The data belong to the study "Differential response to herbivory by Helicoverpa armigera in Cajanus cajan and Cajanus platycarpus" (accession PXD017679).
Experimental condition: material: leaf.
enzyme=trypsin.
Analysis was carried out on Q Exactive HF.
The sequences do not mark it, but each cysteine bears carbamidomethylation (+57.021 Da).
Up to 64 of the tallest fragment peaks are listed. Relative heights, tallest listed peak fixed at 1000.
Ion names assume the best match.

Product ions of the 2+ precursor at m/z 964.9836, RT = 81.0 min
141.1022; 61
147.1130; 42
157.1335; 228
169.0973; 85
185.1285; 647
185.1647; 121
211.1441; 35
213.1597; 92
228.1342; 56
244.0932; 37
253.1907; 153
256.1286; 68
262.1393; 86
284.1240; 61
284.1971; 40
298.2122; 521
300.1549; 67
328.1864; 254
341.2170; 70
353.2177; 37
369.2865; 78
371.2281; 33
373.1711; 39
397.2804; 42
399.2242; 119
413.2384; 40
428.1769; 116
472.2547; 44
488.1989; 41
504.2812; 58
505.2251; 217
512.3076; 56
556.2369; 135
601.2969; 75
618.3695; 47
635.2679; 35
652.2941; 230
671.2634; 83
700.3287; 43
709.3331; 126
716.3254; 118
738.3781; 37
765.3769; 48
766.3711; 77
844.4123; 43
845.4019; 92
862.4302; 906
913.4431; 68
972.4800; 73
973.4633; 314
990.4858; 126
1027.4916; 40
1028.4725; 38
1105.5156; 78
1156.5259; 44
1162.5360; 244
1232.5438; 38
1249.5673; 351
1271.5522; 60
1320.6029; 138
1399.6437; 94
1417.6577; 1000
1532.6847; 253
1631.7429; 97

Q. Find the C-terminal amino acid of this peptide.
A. Lysine, written K.

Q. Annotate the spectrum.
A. 147.1130: y1 +K, 262.1393: y2 +D, 505.2251: y4 +NE, 652.2941: y5 +F, 765.3769: y6 +L, 862.4302: y7 +P, 990.4858: y8 +Q, 1105.5156: y9 +D, 1162.5360: y10 +G, 1249.5673: y11 +S, 1320.6029: y12 +A, 1417.6577: y13 +P, 709.3331: y13 2+, 1532.6847: y14 +D, 1631.7429: y15 +V, 185.1285: b2 +LA, 298.2122: b3 +I, 397.2804: b4 +V, 512.3076: b5 +D, 373.1711: y3-H2O, 488.1989: y4-NH3, 635.2679: y5-NH3, 844.4123: y7-H2O, 845.4019: y7-NH3, 972.4800: y8-H2O, 973.4633: y8-NH3, 1232.5438: y11-NH3, 1399.6437: y13-H2O, 700.3287: y13-H2O 2+, 157.1335: a2, 369.2865: a4, 141.1022: PA-CO internal, 169.0973: PA internal, 185.1647: IV-CO internal, 211.1441: PL internal, 213.1597: IV internal, 244.0932: DQ internal, 256.1286: PAS internal, 284.1240: DPA internal, 284.1971: AIV internal, 328.1864: IVD internal, 399.2242: AIVD internal, 428.1769: PASGD internal, 472.2547: PLFN internal, 556.2369: PASGDQ internal, 601.2969: PLFNE internal, 716.3254: PLFNED internal

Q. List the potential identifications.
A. LAIVDPASGDQPLFNEDK
Confidence: 0.99

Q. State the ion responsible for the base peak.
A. The signal at m/z 1417.6577 is annotated y13: the last 13 residues (PASGDQPLFNEDK), charge 1+.